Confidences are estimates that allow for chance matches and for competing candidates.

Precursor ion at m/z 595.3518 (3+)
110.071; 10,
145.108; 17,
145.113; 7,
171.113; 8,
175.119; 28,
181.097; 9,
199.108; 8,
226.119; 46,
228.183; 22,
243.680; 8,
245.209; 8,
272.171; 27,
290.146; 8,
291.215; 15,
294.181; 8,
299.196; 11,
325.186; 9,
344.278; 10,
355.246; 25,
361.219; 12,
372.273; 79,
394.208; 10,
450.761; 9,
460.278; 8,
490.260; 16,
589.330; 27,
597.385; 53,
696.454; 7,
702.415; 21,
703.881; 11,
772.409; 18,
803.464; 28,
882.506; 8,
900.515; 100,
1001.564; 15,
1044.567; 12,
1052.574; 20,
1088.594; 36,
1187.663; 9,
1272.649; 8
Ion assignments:
175.119,y1
361.219,y3
490.260,y4
589.330,y5
702.415,y6
803.464,y7
900.515,y8
450.761,y8²⁺
1001.564,y9
1088.594,y10
1187.663,y11
372.273,b2
597.385,b4
299.196,b4²⁺
696.454,b5
882.506,y8-H2O
355.246,b2-NH3
245.209,a1
344.278,a2
171.113,int. TP-CO
181.097,int. TP-H2O
199.108,int. TP
226.119,int. PQ
325.186,int. VPQ
145.108,cleaved tag
Proposed sequence: K(itraq4)VPQVSTPTLVEVSR
Probability correct: 90%
Alternatives: (itraq4)-KVPQVSTPTLVEVSR [10%]
The doubt is over which residue is modified.
Elemental formula: C76[13C]3H138N21[15N]O24; Theoretical neutral mass: 1783.0325 Da; Precursor error: +0.6 ppm; Residues the ladder does not order: K1-V2, P3-Q4, V13-S14

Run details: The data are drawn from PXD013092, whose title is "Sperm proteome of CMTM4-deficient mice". Derived from Mus musculus. The sample: material: sperm; itraq mix: Cmtm4 knockout and wild type. Digestion enzyme: trypsin. The measurements were made on Q Exactive.